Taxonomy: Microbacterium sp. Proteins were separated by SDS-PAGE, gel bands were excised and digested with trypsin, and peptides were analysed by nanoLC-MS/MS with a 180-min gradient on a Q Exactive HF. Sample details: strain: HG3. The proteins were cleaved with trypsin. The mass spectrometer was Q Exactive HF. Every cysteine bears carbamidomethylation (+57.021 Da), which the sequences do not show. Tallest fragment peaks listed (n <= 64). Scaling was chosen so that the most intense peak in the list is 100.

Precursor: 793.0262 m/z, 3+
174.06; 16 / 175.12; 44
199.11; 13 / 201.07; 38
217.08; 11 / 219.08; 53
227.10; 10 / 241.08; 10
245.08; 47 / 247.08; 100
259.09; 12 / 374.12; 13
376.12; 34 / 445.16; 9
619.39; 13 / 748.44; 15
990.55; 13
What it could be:
  MDEEAFDDYDRELELALFR	0.90
Modified residues: none | Formula: C104H153N25O37S | Precursor mass error: -0.5 ppm | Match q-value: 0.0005 | Neutral mass: 2376.057 Da
Matched peaks:
  175.12 y1
  619.39 y5
  748.44 y6
  247.08 b2
  376.12 b3
  219.08 a2
  217.08 int(DE-CO)
  241.08 int(EE-H2O)
  245.08 int(DE)
  259.09 int(EE)
  374.12 int(DEE)
  445.16 int(DEEA)